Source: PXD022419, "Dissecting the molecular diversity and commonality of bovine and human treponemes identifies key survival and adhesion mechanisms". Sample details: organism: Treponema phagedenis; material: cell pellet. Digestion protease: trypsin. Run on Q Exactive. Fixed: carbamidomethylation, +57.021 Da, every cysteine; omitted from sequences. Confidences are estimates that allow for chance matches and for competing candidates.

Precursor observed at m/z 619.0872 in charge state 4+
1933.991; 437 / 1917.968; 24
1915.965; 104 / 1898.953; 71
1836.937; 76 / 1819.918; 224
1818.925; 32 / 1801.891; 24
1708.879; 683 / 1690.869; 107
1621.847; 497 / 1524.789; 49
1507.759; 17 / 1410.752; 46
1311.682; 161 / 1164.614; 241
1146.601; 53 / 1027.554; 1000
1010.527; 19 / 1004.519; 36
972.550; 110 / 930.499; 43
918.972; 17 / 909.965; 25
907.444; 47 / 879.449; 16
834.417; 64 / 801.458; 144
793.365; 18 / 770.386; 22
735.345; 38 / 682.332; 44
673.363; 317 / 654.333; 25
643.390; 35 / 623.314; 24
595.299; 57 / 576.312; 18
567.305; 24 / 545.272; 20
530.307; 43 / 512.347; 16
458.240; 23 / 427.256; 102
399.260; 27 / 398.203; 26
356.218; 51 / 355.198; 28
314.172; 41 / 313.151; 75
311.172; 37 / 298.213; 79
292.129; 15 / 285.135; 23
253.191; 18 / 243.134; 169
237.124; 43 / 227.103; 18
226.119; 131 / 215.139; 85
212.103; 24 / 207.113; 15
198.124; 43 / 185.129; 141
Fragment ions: 1027.554 is y10 | 1708.879 is y16 | 1621.847 is y15 | 1933.991 is y18 | 673.363 is y7 | 1164.614 is y11 | 1819.918 is y17-NH3 | 243.134 is int LE | 1311.682 is y12 | 801.458 is y8 | 185.129 is b2 | 226.119 is int PQ | 1690.869 is y16-H2O | 1915.965 is y18-H2O | 427.256 is b4 | 215.139 is int LE-CO | 298.213 is b3 | 1836.937 is y17 | 313.151 is int PQS | 595.299 is int PNVFH | 1146.601 is y11-H2O | 356.218 is int ILE | 1524.789 is y14 | 1410.752 is y13 | 930.499 is y9 | 198.124 is int PQ-CO | 311.172 is int PNV | 1818.925 is y17-H2O | 355.198 is int PEK | 399.260 is a4 | 398.203 is int SPNV | 909.965 is y17-H2O++ | 623.314 is int PQSPNV | 212.103 is int PN | 458.240 is int PNVF | 285.135 is int FH | 1010.527 is y10-NH3 | 227.103 is int PE | 576.312 is y6 | 918.972 is y17++ | 1507.759 is y14-NH3
Top hit: AILELPQSPNVFHPEKPSAVGSR (99%)
Mods: none
Theoretical neutral mass: 2472.3125 Da
Share of listed intensity explained: 87%
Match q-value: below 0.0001